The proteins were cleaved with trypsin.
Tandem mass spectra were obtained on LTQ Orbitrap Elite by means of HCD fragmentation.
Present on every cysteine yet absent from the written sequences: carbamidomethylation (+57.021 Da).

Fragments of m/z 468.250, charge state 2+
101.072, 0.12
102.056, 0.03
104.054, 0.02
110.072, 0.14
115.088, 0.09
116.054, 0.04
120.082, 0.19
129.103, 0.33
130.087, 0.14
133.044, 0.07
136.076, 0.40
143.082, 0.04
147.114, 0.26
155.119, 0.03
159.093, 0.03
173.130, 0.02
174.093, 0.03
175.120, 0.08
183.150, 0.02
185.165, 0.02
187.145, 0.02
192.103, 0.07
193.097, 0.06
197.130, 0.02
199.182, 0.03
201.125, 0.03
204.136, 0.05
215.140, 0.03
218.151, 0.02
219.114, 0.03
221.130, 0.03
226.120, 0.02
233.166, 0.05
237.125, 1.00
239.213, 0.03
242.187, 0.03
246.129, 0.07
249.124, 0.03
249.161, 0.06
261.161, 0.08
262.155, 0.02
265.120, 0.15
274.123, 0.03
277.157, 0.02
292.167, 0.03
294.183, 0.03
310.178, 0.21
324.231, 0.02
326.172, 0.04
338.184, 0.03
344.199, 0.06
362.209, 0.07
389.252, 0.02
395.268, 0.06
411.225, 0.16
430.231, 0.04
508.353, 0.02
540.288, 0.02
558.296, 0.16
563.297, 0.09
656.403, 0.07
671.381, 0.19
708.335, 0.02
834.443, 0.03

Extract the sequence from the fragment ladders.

The precursor ion at m/z 468.250 carries charge 2+, so its neutral mass is 934.485 Da.

y series, read from the C-terminus, beginning at water plus a proton (19.018):
y1 147.114: +128.096 = K
y2 310.178: +163.064 = Y
y3 411.225: +101.047 = T
y4 558.296: +147.071 = F
y5 671.381: +113.085 = L/I
y6 834.443: +163.062 = Y
MH+ exceeds the last y ion by 101.05, corresponding to T

The spectrum is assigned to TYIFTYK, calculated mass 934.480 Da. Note that the steps do not separate L from I.

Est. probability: 0.99
Fragment ions: 237.125 a2, 136.076 Imm-Y, 129.103 y1-H2O, 147.114 y1, 310.178 y2, 671.381 y5, 120.082 Imm-F, 411.225 y3, 558.296 y4, 265.120 b2, 130.087 y1-NH3, 261.161 int(IF), 362.209 int(IFT), 249.161 int(YI-CO), 344.199 int(IFT-H2O), 233.166 int(IF-CO), 249.124 int(FT), 834.443 y6, 292.167 y2-H2O, 221.130 int(FT-CO), 277.157 int(YI), 540.288 y4-H2O